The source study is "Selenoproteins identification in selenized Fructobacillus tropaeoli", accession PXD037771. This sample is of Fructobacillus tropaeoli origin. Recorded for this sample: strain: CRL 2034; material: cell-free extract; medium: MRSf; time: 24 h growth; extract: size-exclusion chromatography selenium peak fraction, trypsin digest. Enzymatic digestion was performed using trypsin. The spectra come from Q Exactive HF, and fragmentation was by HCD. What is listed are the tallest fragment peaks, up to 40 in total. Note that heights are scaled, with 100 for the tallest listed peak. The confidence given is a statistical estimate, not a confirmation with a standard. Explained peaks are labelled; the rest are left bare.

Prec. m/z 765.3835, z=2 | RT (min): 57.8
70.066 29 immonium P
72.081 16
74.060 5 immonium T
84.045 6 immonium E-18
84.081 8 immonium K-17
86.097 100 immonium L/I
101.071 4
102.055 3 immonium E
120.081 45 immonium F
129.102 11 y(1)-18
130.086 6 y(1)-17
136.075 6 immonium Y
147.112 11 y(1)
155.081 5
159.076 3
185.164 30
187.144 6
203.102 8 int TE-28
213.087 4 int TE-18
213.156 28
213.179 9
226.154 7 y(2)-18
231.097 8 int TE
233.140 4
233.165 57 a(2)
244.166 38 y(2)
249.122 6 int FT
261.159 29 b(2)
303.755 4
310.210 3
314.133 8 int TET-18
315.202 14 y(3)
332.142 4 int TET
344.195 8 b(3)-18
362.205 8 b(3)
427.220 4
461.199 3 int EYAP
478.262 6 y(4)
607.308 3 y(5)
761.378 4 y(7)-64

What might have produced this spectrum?
* LFTETIAM[Oxidation]EYAPK [near certain]

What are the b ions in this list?
b2 and b3.